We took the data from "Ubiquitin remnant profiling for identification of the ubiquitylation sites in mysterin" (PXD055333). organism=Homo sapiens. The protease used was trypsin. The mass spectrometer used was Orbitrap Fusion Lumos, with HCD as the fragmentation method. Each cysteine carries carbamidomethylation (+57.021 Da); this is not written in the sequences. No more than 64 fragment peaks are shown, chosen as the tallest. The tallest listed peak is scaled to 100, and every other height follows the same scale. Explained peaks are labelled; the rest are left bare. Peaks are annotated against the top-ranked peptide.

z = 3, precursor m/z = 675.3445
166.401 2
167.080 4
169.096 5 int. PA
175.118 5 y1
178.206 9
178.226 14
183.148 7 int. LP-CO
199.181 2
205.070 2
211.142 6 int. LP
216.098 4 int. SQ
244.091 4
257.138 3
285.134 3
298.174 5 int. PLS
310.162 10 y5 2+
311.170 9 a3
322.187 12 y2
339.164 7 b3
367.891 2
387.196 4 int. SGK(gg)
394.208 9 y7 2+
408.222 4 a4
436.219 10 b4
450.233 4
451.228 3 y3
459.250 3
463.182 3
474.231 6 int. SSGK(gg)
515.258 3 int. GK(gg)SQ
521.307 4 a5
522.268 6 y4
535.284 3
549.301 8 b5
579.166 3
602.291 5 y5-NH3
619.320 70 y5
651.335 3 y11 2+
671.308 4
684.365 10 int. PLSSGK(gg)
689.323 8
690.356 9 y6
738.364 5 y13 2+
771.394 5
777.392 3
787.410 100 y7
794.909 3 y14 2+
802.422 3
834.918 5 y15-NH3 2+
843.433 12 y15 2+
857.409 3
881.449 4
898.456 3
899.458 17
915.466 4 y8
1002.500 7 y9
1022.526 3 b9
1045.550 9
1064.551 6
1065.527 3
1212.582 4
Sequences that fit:
- (pyro)-QNLPLSSGK(gg)SQPAPAEFR 99%
Precursor error: -0.3 ppm
Matched intensity: 73%
Cleavages seen: 13 of 17
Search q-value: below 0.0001
Protein match: 3-mercaptopyruvate sulfurtransferase (MPST, P25325)
Organism: Homo sapiens
Precursor neutral mass: 2023.012 Da
Order taken from the database: Q1-L3, G8-K9